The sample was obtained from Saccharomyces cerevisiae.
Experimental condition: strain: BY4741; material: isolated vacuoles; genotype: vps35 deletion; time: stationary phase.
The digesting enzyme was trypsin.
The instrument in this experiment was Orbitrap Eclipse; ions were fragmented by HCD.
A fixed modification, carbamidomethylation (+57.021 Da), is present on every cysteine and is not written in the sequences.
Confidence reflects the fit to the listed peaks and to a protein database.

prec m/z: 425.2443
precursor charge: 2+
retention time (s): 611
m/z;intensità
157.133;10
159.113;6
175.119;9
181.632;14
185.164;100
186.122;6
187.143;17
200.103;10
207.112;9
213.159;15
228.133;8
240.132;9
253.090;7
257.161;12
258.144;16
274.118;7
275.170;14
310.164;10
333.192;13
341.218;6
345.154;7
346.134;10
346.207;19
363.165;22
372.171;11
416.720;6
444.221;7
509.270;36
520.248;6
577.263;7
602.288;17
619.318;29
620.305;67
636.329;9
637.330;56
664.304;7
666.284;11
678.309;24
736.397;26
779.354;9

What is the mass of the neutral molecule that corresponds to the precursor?
With 1.00728 as the proton mass, (m/z − 1.00728) × 2 = 848.474 Da.

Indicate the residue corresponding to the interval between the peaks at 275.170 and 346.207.
A difference of 71.037 is observed; it matches alanine (A), residue mass 71.037.

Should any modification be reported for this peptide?
None to report.

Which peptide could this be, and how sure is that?
LVQYAQK, 0.99

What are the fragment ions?
- 185.164: a2
- 200.103: internal AQ
- 213.159: b2
- 228.133: internal VQ
- 257.161: y2-H2O
- 258.144: y2-NH3
- 275.170: y2
- 341.218: b3
- 346.207: y3
- 363.165: internal QYA
- 509.270: y4
- 620.305: y5-NH3
- 637.330: y5
- 736.397: y6

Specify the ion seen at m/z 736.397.
The peak at m/z 736.397 belongs to y6, i.e. the last 6 residues (VQYAQK), charge 1+.

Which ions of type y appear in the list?
y2, y3, y4, y5 and y6.

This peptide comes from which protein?
Mitochondrial-processing peptidase subunit beta (MAS1, P10507), residues 221 to 227.